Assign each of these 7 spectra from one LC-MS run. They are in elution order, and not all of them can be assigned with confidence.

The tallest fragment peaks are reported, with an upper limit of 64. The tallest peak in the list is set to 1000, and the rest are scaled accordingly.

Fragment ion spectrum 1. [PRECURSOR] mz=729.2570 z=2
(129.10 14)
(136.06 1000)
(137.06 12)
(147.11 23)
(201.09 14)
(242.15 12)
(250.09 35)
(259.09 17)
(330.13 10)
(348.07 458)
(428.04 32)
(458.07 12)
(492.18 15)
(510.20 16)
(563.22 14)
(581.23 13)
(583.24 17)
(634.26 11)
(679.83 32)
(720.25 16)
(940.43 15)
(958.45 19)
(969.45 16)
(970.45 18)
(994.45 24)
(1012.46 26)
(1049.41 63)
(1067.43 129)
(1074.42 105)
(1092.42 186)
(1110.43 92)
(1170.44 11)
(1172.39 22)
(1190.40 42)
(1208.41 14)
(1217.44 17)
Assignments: none made
Rank 1: no peptide assigned

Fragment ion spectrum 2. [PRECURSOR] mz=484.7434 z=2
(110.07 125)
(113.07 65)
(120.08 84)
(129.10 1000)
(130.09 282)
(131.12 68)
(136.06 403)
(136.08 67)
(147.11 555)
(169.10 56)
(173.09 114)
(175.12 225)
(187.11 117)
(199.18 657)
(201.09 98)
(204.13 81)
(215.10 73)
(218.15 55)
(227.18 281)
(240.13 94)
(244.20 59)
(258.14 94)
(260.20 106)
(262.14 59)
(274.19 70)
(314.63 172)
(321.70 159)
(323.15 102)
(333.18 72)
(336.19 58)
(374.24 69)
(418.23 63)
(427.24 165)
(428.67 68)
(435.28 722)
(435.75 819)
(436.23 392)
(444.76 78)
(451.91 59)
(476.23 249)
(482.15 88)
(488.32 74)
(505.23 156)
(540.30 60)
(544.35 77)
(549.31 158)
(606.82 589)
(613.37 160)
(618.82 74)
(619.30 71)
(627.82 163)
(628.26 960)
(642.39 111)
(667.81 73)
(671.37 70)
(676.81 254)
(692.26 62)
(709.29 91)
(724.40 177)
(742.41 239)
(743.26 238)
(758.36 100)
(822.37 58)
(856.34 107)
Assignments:
| m/z | ion |
|---|---|
| 147.11 | y1 |
| 260.20 | y2 |
| 374.24 | y3 |
| 544.35 | y5 |
| 258.14 | b2 |
| 709.29 | b6 |
| 822.37 | b7 |
| 129.10 | y1-18 |
| 130.09 | y1-17 |
| 613.37 | y6-98 |
| 742.41 | y7-98 |
| 240.13 | b2-18 |
| 692.26 | b6-17 |
| 724.40 | b7-98 |
| 435.75 | p-98^2 |
| 476.23 | p-17^2 |
Rank 1: KES(ph)GINLK (95%)
Mods: phosphorylation on S3 | Formula: C38H70N11O16P | Precursor error: -1.8 ppm | Bonds covered: 5 of 7 | From protein: Chaperone protein DnaK (dnaK, Q9HV43)

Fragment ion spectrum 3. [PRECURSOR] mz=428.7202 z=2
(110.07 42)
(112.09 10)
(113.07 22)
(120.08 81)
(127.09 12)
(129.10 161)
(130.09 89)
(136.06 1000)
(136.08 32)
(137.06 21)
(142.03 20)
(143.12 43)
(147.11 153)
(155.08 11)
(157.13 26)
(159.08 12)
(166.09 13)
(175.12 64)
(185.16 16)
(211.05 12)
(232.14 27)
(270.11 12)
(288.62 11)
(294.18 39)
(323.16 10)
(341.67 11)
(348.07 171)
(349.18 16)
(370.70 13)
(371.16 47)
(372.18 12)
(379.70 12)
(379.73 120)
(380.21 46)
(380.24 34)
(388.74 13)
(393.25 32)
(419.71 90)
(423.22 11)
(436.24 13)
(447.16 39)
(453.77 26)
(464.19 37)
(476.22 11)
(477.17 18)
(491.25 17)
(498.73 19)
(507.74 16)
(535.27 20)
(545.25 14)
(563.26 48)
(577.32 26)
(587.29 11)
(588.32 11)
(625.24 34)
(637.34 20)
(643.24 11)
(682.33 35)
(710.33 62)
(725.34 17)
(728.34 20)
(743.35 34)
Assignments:
| m/z | ion |
|---|---|
| 147.11 | y1 |
| 294.18 | y2 |
| 393.25 | y3 |
| 728.34 | y6 |
| 464.19 | b4 |
| 563.26 | b5 |
| 710.33 | b6 |
| 129.10 | y1-18 |
| 130.09 | y1-17 |
| 447.16 | b4-17 |
| 545.25 | b5-18 |
| 535.27 | a5 |
| 682.33 | a6 |
| 379.73 | p-98^2 |
| 419.71 | p-18^2 |
| 120.08 | F immonium |
Rank 1: KPGT(ph)VFK (25%)

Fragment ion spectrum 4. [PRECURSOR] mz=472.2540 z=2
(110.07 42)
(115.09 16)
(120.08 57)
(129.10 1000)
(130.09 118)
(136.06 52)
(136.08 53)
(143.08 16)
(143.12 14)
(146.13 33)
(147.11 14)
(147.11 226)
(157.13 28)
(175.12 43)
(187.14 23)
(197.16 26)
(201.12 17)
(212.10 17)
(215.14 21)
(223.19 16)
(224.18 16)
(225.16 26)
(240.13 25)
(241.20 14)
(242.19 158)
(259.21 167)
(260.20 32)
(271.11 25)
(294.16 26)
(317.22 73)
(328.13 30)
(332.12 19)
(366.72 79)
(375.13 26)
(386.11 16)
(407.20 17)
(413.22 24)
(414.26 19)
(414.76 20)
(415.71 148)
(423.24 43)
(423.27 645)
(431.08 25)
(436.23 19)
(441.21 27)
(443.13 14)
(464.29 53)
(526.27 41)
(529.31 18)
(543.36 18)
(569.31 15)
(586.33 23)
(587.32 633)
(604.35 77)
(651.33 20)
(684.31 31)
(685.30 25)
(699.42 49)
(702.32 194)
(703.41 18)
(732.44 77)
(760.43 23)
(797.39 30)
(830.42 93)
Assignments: none made
Rank 1: not identified

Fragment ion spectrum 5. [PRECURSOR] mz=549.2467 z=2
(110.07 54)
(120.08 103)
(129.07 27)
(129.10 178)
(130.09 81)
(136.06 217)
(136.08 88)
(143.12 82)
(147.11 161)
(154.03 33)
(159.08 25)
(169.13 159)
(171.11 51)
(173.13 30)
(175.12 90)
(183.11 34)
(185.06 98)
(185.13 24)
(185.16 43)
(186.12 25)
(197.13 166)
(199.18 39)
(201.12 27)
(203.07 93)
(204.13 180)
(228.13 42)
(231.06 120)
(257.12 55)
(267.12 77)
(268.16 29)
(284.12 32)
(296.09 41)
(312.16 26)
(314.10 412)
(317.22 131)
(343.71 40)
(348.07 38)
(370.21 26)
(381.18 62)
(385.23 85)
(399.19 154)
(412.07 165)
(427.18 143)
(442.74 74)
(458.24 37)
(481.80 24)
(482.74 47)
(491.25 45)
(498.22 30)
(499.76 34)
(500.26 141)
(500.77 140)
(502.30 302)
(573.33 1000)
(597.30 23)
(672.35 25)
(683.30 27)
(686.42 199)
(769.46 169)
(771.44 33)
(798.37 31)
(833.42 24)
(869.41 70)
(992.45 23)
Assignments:
| m/z | ion |
|---|---|
| 147.11 | y1 |
| 204.13 | y2 |
| 317.22 | y3 |
| 502.30 | y5 |
| 573.33 | y6 |
| 686.42 | y7 |
| 343.71 | y7^2 |
| 231.06 | b2 |
| 412.07 | b3 |
| 129.10 | y1-18 |
| 130.09 | y1-17 |
| 186.12 | y2-18 |
| 769.46 | y8-98 |
| 385.23 | y8-98^2 |
| 442.74 | y9-98^2 |
| 314.10 | b3-98 |
| 427.18 | b4-98 |
| 498.22 | b5-98 |
| 683.30 | b7-98 |
| 203.07 | a2 |
| 500.26 | p-98^2 |
| 129.07 | int. AG |
| 143.12 | int. LG-28 |
| 171.11 | int. LG |
| 185.13 | int. IA |
| 257.12 | int. AGQ |
| 370.21 | int. IAGQ |
Rank 1: DDT(ph)IAGQLGK (99%)
Mods: phosphorylation on T3 | Formula: C42H73N12O20P | Precursor error: -1.2 ppm | Bonds covered: 7 of 9 | From protein: Putative 2C-like protein phosphatase (PA4673.14, C6JW52)

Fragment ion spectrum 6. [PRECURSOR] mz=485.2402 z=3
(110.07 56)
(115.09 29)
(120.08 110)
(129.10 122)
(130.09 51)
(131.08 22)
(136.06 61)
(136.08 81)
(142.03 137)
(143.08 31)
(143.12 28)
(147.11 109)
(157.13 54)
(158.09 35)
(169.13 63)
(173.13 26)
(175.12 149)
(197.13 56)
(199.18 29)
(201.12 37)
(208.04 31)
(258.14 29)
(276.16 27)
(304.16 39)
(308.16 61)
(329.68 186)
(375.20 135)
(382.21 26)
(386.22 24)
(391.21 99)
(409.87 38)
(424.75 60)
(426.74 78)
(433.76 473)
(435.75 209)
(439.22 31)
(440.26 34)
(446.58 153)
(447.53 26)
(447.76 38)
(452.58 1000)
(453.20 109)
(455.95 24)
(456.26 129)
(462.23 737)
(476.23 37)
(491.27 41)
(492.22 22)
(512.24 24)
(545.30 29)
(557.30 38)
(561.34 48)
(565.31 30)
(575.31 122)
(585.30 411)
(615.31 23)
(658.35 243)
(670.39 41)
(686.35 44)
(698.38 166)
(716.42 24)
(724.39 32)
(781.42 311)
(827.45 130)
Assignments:
| m/z | ion |
|---|---|
| 175.12 | y1 |
| 304.16 | y2 |
| 375.20 | y3 |
| 462.23 | y4 |
| 575.31 | y5 |
| 456.26 | b4 |
| 585.30 | b5 |
| 698.38 | b6 |
| 158.09 | y1-17 |
| 557.30 | y5-18 |
| 658.35 | y6-98 |
| 329.68 | y6-98^2 |
| 386.22 | y7-98^2 |
| 781.42 | b7-98 |
| 391.21 | b7-98^2 |
| 447.76 | b8-98^2 |
| 491.27 | b9-98^2 |
| 670.39 | a6 |
| 452.58 | p-98^3 |
| 173.13 | int. LS-28 |
| 201.12 | int. LS |
Rank 1: RLGEELT(ph)LSAER (99%)
Mods: phosphorylation on T7 | Formula: C57H101N18O24P | Precursor error: +1.0 ppm | Bonds covered: 8 of 11 | From protein: Serine/threonine phosphoprotein phosphatase Stp1 (stp1, Q9I355)

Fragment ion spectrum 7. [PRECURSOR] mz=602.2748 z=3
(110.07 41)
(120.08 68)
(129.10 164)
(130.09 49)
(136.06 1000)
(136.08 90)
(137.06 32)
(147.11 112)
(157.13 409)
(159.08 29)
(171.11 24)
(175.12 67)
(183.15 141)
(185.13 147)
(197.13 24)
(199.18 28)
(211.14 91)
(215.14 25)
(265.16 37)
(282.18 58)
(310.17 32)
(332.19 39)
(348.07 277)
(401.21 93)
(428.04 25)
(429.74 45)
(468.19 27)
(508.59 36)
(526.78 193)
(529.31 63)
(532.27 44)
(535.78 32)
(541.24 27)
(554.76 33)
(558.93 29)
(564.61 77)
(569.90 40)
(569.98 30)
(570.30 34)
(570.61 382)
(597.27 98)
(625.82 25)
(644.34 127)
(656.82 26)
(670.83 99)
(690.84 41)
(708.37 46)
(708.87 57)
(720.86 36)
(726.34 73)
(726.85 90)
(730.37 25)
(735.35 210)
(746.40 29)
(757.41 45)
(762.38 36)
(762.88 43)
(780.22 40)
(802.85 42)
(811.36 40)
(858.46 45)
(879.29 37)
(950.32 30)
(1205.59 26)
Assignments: none made
Rank 1: unidentified

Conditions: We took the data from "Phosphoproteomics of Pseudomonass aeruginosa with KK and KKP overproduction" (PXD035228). Sample organism: Pseudomonas aeruginosa PAO1. LB cultures with L-arabinose induction; urea lysis, trypsin digestion, reduction/alkylation, phosphopeptide enrichment; nano-LC (EASY-nLC 1000, 15 cm C18) with data-dependent MS/MS on Q Exactive Plus/HF; MaxQuant search. Recorded for this sample: strain: PAO1; genotype: overexpression of pfkA-pfkB-pfpC (KKP) from pHERD20T; treatment: L-arabinose induction; medium: LB with ampicillin. Digest: trypsin. The instrument in this experiment was Q Exactive HF; ions were fragmented by HCD.